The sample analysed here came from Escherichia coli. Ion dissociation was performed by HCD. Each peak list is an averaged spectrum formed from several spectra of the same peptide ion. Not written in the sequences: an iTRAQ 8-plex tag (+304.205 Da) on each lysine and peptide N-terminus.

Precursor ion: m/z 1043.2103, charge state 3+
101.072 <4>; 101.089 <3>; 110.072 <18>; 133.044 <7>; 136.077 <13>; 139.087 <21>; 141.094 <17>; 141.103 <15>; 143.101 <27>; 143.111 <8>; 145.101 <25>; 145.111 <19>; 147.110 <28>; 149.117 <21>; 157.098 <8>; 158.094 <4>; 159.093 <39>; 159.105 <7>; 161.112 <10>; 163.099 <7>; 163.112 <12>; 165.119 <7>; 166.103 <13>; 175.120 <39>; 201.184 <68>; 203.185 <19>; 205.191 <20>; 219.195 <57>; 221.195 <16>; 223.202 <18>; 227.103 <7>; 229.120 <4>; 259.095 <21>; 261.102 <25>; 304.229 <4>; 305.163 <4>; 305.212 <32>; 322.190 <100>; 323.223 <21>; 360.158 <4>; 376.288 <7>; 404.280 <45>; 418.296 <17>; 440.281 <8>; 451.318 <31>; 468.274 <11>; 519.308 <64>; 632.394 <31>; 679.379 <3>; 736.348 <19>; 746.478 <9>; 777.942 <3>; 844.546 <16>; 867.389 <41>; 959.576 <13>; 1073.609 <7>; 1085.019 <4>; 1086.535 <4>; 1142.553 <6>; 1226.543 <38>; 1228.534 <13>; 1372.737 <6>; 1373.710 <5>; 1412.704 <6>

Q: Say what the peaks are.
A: 175.120 is y1, 322.190 is y2, 736.348 is y6, 867.389 is y7, 1226.543 is y10, 1085.019 is y18²⁺, 1142.553 is y19²⁺, 404.280 is b1, 519.308 is b2, 632.394 is b3, 844.546 is b5, 959.576 is b6, 1073.609 is b7, 1372.737 is b12, 158.094 is y1-NH3, 305.163 is y2-NH3, 360.158 is y6-NH3²⁺, 376.288 is a1, 305.212 is cleaved tag

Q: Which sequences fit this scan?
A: VDILVN[+0.9840]NAGGGGPKPFDMPMADFR
Assignment confidence: very high, 98%

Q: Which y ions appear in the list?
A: y1, y2, y6, y7, y10, y18 and y19.